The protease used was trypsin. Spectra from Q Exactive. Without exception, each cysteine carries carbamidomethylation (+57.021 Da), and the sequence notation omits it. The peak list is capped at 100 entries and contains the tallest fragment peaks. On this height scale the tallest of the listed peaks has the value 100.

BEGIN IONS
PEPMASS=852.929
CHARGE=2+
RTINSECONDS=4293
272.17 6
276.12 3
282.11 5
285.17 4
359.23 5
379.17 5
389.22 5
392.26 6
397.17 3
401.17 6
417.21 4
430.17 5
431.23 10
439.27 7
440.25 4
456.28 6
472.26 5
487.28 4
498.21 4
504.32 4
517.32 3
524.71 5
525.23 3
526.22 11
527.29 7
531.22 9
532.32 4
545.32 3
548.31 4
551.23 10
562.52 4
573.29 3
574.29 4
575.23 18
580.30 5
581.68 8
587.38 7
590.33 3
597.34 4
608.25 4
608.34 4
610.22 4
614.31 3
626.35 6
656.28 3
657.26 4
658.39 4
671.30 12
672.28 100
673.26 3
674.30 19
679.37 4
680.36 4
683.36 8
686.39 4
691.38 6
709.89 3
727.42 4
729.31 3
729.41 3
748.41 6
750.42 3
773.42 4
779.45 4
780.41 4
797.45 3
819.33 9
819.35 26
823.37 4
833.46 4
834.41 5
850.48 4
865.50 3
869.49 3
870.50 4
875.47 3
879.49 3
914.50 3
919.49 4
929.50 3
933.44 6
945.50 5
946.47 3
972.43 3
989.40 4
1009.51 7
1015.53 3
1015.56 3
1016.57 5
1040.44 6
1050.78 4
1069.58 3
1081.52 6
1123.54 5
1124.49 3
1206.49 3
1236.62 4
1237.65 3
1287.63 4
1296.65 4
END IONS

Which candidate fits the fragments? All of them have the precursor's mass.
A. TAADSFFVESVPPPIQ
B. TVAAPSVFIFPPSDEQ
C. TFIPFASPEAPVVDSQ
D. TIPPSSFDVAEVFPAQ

B fits best. The counts of b and y ions that match are 0 for A, 8 for B, 0 for C and 0 for D.

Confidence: 0.99
Interpreted peaks: [(276.12, "y2"), (575.23, "y5"), (672.28, "y6"), (819.35, "y7"), (440.25, "b5"), (527.29, "b6"), (626.35, "b7"), (773.42, "b8"), (608.34, "b7-H2O"), (1015.56, "b10-H2O"), (526.22, "internal-PPSDE"), (691.38, "internal-PSVFIF")]